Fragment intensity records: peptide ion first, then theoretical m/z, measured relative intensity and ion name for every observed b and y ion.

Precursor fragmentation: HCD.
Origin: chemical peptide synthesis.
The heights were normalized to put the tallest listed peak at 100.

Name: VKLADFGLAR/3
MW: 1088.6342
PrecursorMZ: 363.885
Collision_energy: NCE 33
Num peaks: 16
175.119 43 y1
180.124 3 y3^2+
228.171 10 b2
246.156 68 y2
264.163 1 b5^2+
341.255 3 b3
359.240 37 y3
412.292 4 b4
416.262 100 y4
495.790 1 y9^2+
527.319 11 b5
563.330 18 y5
678.357 6 y6
731.409 3 b7
749.394 10 y7
862.478 5 y8

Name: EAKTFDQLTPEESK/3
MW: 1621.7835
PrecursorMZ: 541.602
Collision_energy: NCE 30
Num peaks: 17
201.087 2 b2
234.145 8 y2
295.145 26 y5^2+
329.182 1 b3
345.669 11 y6^2+
363.187 8 y3
410.695 3 b7^2+
430.230 1 b4
492.230 8 y4
517.761 3 b9^2+
589.283 100 y5
690.330 43 y6
692.325 10 b6
803.415 16 y7
820.384 15 b7
933.468 3 b8
1034.515 1 b9

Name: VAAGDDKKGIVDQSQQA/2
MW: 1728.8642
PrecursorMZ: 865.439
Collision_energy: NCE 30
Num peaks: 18
171.113 100 b2
218.114 73 y2
242.150 24 b3
414.198 22 b5
529.225 35 b6
658.844 39 y12^2+
716.357 20 y13^2+
744.868 25 y14^2+
756.886 41 b15^2+
780.387 37 y15^2+
785.415 24 b8
815.905 33 y16^2+
820.916 57 b16^2+
955.521 41 b10
1054.589 53 b11
1169.616 41 b12
1297.675 24 b13
1384.707 37 b14

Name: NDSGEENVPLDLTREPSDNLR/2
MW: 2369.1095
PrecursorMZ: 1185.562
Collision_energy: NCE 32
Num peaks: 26
175.119 12 y1
230.077 1 b2
288.203 2 y2
402.246 48 y3
503.173 3 b5
600.820 31 y10^2+
632.216 4 b6
658.334 2 y11^2+
701.358 24 y6
746.259 4 b7
763.402 15 y13^2+
812.936 8 y14^2+
830.400 5 y7
845.327 15 b8
869.958 15 y15^2+
934.479 14 y16^2+
999.000 2 y17^2+
1027.511 4 y18^2+
1071.027 100 y19^2+
1128.541 2 y20^2+
1170.491 5 b11
1200.633 24 y10
1525.797 1 y13
1540.724 2 b14
1669.766 6 b15
1968.878 12 b18

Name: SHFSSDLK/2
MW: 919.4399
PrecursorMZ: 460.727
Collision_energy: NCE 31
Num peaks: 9
147.113 32 y1
225.098 100 b2
260.197 55 y2
372.167 30 b3
417.211 9 y7^2+
462.256 9 y4
549.288 17 y5
661.258 24 b6
696.356 51 y6

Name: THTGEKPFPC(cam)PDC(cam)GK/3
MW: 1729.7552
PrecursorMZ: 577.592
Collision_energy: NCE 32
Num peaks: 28
147.113 13 y1
204.134 12 y2
239.114 100 b2
288.626 1 y5^2+
340.162 12 b3
364.165 32 y3
376.190 7 b7^2+
397.183 1 b4
417.168 40 y7^2+
449.725 10 b8^2+
479.192 4 y4
490.702 1 y8^2+
526.226 8 b5
539.228 5 y9^2+
576.245 69 y5
578.266 5 b10^2+
603.276 10 y10^2+
654.321 7 b6
684.306 2 b12^2+
696.308 16 y12^2+
736.275 16 y6
746.832 59 y13^2+
751.373 3 b7
833.328 84 y7
898.442 8 b8
980.396 10 y8
1077.449 43 y9
1205.544 1 y10

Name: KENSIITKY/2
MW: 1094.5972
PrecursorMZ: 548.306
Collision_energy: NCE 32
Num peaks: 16
182.081 38 y1
258.145 12 b2
310.176 92 y2
372.188 12 b3
393.721 8 b7^2+
411.224 63 y3
459.220 12 b4
524.308 25 y4
572.304 63 b5
637.392 4 y5
685.388 100 b6
724.424 12 y6
786.436 87 b7
838.467 29 y7
914.531 17 b8
967.509 33 y8

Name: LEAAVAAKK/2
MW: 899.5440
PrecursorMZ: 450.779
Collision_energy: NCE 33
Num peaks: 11
147.113 100 y1
243.134 52 b2
275.208 27 y2
314.171 15 b3
329.716 5 y7^2+
346.245 13 y3
417.282 27 y4
516.350 18 y5
587.388 21 y6
658.425 94 y7
787.467 42 y8

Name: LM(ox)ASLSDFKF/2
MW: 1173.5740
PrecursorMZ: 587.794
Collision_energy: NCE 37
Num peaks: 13
166.086 17 y1
261.127 88 b2
294.181 100 y2
332.164 27 b3
419.196 13 b4
441.250 53 y3
556.277 18 y4
643.309 37 y5
734.339 5 b7
756.393 17 y6
843.425 31 y7
914.462 61 y8
1061.497 10 y9

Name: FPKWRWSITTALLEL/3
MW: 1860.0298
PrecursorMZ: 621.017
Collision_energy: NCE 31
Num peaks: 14
132.102 38 y1
245.128 5 b2
261.145 10 y2
601.827 3 b9^2+
652.351 12 b10^2+
687.870 100 b11^2+
744.411 91 b12^2+
744.914 81 y12^2+
800.954 31 b13^2+
865.475 10 b14^2+
1101.599 2 b8
1374.732 4 b11
1487.816 5 b12
1488.821 3 y12

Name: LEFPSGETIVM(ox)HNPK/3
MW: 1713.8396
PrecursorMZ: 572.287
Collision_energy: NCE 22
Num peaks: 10
243.134 48 b2
244.166 1 y2
390.202 8 b3
571.287 2 y10^2+
614.803 4 y11^2+
642.303 1 y5
663.330 71 y12^2+
736.864 100 y13^2+
741.371 1 y6
801.385 12 y14^2+

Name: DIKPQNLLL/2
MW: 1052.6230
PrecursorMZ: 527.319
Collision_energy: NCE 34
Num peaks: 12
132.102 35 y1
229.118 23 b2
245.186 42 y2
291.666 2 b5^2+
348.687 45 b6^2+
357.213 1 b3
405.229 15 b7^2+
582.325 20 b5
696.367 100 b6
809.452 64 b7
825.519 12 y7
922.536 7 b8

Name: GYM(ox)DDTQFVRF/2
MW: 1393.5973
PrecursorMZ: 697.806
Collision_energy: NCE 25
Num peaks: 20
166.086 6 y1
221.092 21 b2
322.187 79 y2
368.127 20 b3
421.256 30 y3
483.154 8 b4
568.324 49 y4
587.763 63 y9^2+
598.181 10 b5
615.266 12 b10^2+
669.295 11 y10^2+
696.383 31 y5
699.229 9 b6
797.430 38 y6
827.288 6 b7
912.457 30 y7
974.356 7 b8
1027.484 100 y8
1073.424 12 b9
1174.520 40 y9